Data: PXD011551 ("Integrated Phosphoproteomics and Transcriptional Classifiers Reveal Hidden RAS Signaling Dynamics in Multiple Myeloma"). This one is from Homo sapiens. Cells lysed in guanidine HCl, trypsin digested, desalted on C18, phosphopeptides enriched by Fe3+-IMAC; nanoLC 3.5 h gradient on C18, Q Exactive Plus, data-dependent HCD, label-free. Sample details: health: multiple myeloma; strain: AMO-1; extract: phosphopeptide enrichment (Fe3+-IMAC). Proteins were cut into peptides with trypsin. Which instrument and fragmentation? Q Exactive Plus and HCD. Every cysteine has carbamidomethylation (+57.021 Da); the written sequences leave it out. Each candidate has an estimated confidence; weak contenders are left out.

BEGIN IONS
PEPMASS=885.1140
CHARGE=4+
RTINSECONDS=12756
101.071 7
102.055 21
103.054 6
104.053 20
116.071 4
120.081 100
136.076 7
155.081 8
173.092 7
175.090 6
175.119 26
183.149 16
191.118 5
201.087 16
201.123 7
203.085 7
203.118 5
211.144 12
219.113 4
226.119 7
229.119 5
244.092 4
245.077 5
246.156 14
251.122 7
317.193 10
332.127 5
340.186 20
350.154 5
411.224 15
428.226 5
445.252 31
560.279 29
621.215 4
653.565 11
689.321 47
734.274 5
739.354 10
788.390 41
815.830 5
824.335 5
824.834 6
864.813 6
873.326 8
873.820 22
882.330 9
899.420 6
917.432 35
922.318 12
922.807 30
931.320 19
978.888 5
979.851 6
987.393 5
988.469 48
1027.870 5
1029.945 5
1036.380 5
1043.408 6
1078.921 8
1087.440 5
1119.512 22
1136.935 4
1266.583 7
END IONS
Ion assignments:
- 175.12: y1
- 246.16: y2
- 317.19: y3
- 445.25: y4
- 560.28: y5
- 689.32: y6
- 788.39: y7
- 917.43: y8
- 988.47: y9
- 1119.51: y10
- 1266.58: y11
- 931.32: b15^2+
- 621.22: b15^3+
- 979.85: b16^2+
- 653.57: b16^3+
- 1036.38: b17^2+
- 734.27: b18^3+
- 428.23: y4-17
- 899.42: y8-18
- 739.35: b6-17
- 882.33: b15-98^2+
- 922.32: b15-18^2+
- 922.81: b15-17^2+
- 987.39: b17-98^2+
- 1027.87: b17-17^2+
- 1087.44: b19-98^2+
- 101.07: a1
- 173.09: int. EA-28
- 175.09: int. MA-28
- 183.15: int. PL-28
- 191.12: int. AF-28
- 201.09: int. EA
- 201.12: int. EV-28
- 203.09: int. MA
- 211.14: int. PL
- 219.11: int. AF
- 229.12: int. EV
- 244.09: int. DQ
- 245.08: int. ED
- 332.13: int. MAE
- 340.19: int. PLE
- 350.15: int. AFM
- 411.22: int. PLEA
- 102.06: imm E
- 104.05: imm M
- 120.08: imm F
Candidate: QQFHSKPVDS[Phospho]DS[Phospho]DDDPLEAFMAEVEDQAAR
ID confidence: 0.65
Other possibilities: QQFHS[Phospho]KPVDS[Phospho]DSDDDPLEAFMAEVEDQAAR, 0.15; QQFHS[Phospho]KPVDSDS[Phospho]DDDPLEAFMAEVEDQAAR, 0.15
Same sequence; the site is what is uncertain.
Protein match: ATP-dependent RNA helicase DDX42 (DDX42, Q86XP3) | Location: 100-129 | Taxon: Homo sapiens